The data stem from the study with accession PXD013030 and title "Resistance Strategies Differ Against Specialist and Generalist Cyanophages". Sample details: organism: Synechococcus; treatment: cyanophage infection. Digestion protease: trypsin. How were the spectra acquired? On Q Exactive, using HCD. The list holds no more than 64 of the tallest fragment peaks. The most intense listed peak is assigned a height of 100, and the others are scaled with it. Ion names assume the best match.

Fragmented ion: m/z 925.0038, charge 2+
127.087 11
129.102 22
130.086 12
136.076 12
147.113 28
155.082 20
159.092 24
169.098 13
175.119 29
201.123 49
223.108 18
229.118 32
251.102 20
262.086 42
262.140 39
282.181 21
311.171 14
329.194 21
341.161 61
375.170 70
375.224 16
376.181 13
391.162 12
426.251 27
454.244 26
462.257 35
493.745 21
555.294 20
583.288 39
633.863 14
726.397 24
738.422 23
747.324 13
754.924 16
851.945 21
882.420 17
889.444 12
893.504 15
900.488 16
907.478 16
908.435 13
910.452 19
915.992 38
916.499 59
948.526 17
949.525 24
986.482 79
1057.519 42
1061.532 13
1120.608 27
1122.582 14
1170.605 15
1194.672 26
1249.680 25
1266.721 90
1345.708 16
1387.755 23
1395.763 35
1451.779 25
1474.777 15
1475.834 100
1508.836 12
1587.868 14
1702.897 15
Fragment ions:
  127.087 a(2)
  129.102 y(1)-18
  130.086 y(1)-17
  147.113 y(1)
  155.082 b(2)
  159.092 W immonium
  201.123 int LS
  229.118 int LD
  262.140 y(2)
  341.161 b(3)
  375.224 y(3)
  426.251 a(4)
  454.244 b(4)
  462.257 y(4)
  555.294 a(5)
  583.288 b(5)
  633.863 y(12)^2
  754.924 y(14)^2
  851.945 b(16)^2
  900.488 y(9)
  915.992 prec-18^2
  916.499 prec-17^2
  949.525 b(8)
  1249.680 y(12)-17
  1266.721 y(12)
  1387.755 b(13)
  1395.763 y(13)
  1474.777 b(14)
  1508.836 y(14)
  1587.868 b(15)
  1702.897 b(16)
Peptide call: GPWLEPLRGPNGLSLDK
Confidence in the match: very high, 99%
Molecular formula: C84H133N23O24; Calculated monoisotopic mass: 1847.9894 Da; Error: +2.0 ppm; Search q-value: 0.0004; Precursor neutral mass: 1847.993 Da; Residues whose order the peaks leave open: G1-P2, P6-R8, G9-L13